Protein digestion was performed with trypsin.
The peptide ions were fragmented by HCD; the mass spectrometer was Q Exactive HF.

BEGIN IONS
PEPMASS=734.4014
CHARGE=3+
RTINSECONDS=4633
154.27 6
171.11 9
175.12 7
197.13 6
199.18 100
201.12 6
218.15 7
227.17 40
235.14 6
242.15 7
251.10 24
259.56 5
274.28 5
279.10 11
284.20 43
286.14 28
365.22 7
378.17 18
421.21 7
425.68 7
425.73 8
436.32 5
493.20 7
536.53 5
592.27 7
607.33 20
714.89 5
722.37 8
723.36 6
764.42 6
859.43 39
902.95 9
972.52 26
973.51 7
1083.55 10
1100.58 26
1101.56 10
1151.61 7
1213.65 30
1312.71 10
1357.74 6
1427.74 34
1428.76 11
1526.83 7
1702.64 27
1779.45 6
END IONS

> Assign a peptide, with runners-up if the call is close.
LLGLDYVDVIQIHDIEFAK
Conf.: 0.99

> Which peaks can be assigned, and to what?
- LG internal, 171.11
- a2, 199.18
- y2-NH3, 201.12
- y2, 218.15
- b2, 227.17
- IQ internal, 242.15
- DY-CO internal, 251.10
- DY internal, 279.10
- b3, 284.20
- GLD internal, 286.14
- y3, 365.22
- y7-H2O++, 421.21
- y5, 607.33
- y6, 722.37
- y7, 859.43
- y15++, 902.95
- y8, 972.52
- y9-NH3, 1083.55
- y9, 1100.58
- y10, 1213.65
- y11, 1312.71
- y12, 1427.74
- y13, 1526.83

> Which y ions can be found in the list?
y2, y3, y5, y6, y7, y8, y9, y10, y11, y12, y13 and y15.

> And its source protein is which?
IP11040p (Dmel\CG18547, Q9VGF3), residues 131 to 149.

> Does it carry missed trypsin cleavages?
The peptide contains none.

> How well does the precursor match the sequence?
Using the theoretical m/z of 734.3999, one obtains an error of +2.0 ppm.